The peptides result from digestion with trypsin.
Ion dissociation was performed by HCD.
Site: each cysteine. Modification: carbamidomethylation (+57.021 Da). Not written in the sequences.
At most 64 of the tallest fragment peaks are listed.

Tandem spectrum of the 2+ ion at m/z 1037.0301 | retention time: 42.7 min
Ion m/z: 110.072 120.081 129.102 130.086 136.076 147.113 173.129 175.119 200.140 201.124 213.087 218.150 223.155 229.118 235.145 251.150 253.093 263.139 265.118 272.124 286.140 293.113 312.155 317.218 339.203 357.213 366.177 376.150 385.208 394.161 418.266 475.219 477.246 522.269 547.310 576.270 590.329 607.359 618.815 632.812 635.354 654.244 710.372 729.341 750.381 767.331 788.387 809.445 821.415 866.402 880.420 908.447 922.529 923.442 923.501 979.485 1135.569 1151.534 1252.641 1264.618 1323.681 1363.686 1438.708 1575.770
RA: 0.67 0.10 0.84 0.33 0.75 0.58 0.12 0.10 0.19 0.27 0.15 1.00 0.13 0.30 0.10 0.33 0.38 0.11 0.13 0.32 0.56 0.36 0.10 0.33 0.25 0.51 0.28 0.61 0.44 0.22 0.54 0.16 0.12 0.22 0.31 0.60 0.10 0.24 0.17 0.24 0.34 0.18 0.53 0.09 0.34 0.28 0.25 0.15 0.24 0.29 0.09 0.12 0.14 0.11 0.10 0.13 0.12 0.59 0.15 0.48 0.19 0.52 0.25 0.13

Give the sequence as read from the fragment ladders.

The precursor m/z of 1037.0301 at charge 2+ translates to a neutral mass of 2072.046 Da.

y ladder, read from the C-terminal end, beginning with water plus a proton (19.018):
y1 147.113: +128.095 = K
y2 218.150: +71.037 = A
y3 317.218: +99.068 = V
y4 418.266: +101.048 = T
y5 547.310: +129.044 = E
y6 710.372: +163.062 = Y
y7 809.445: +99.073 = V
y8 922.529: +113.084 = L/I
y? 1252.641: +330.112 = unidentified residues
y? 1323.681: +71.040 = A
y? 1438.708: +115.027 = D
y? 1575.770: +137.062 = H
What remains between the final y ion and the whole peptide (MH+)? 497.28 = unidentified residues

b ions read from the N-terminal end; the starting point is a proton (1.007):
b2 229.118: +228.111 = a gap that fits D + L/I, or E + V, or M + P (order open)
b3 286.140: +57.022 = G
b4 385.208: +99.068 = V
b6 635.354: +250.146 = a gap that fits H + L/I (order open)
b7 750.381: +115.027 = D
b8 821.415: +71.034 = A
b9 908.447: +87.032 = S
b11 1151.534: +243.087 = a gap that fits D + Q, or E + N, or G + W (order open)
b12 1264.618: +113.084 = L/I
b13 1363.686: +99.068 = V

Between the cleavages of b 385.208 and y 1575.770, by the precursor mass: 113.08 = L/I

So far the sequence reads {228.111}GVLHDAS{243.087}LVYETVAK, with masses in place of the unread parts. I and L are not distinguished.

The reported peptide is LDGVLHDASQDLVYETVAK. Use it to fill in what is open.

- LD: calculated 228.111, observed 228.111
- QD: calculated 243.086, observed 243.087
Total: 2072.043 Da calculated, 2072.046 Da from the precursor.

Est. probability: 99%
Interpreted peaks: Imm-H = 110.072 | y1-H2O = 129.102 | y1-NH3 = 130.086 | Imm-Y = 136.076 | y1 = 147.113 | y2-H2O = 200.140 | a2 = 201.124 | y2 = 218.150 | internal LH-CO = 223.155 | b2 = 229.118 | internal VY-CO = 235.145 | internal LH = 251.150 | internal HD = 253.093 | internal VY = 263.139 | internal YE-CO = 265.118 | internal DGV = 272.124 | b3 = 286.140 | internal YE = 293.113 | y3 = 317.218 | a4 = 357.213 | internal LHD = 366.177 | internal YET-H2O = 376.150 | b4 = 385.208 | internal YET = 394.161 | y4 = 418.266 | y5 = 547.310 | b11^2 = 576.270 | a6 = 607.359 | b12^2 = 632.812 | b6 = 635.354 | y6 = 710.372 | b7 = 750.381 | y14^2 = 788.387 | y7 = 809.445 | b8 = 821.415 | b9 = 908.447 | y8 = 922.529 | b11 = 1151.534 | y11 = 1252.641 | b12 = 1264.618 | y12 = 1323.681 | b13 = 1363.686 | y13 = 1438.708 | y14 = 1575.770